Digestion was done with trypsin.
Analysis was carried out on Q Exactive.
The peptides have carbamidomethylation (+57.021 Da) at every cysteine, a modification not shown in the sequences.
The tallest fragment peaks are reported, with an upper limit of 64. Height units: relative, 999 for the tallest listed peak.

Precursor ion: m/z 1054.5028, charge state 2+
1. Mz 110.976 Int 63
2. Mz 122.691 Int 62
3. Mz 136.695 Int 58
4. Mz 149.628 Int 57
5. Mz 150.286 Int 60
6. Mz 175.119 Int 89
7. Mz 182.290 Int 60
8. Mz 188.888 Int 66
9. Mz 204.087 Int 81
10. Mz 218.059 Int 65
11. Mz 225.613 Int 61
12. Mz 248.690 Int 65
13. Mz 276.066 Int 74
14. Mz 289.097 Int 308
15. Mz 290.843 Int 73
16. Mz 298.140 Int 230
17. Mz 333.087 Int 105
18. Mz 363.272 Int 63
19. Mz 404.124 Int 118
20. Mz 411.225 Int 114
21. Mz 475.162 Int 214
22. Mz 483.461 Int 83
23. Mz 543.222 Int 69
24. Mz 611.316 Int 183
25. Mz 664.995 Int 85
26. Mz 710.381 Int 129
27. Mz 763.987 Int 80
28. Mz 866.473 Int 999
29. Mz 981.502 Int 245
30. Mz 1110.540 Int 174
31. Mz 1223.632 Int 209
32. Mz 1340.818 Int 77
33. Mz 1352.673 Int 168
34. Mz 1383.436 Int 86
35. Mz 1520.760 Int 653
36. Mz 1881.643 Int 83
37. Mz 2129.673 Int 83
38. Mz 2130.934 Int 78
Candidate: IADCGAPAELEN[Deamidated]GVVTFSTR
Confidence: high, 90%
Runners-up: none found
Modified residues: deamidation on N12
Elemental formula: C89H142N24O33S
Monoisotopic mass: 2106.9892 Da
Bonds covered: 9 of 19
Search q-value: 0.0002
Observed mass: 2106.991 Da
Ion assignments: y8 (866.473), y14 (1520.760), CGA internal (289.097), y9 (981.502), PAE internal (298.140), y11 (1223.632), y5 (611.316), y10 (1110.540), y12 (1352.673), y6 (710.381), ADCG internal (404.124), PAEL internal (411.225), DCG internal (333.087), y1 (175.119), DC internal (276.066), CG internal (218.059)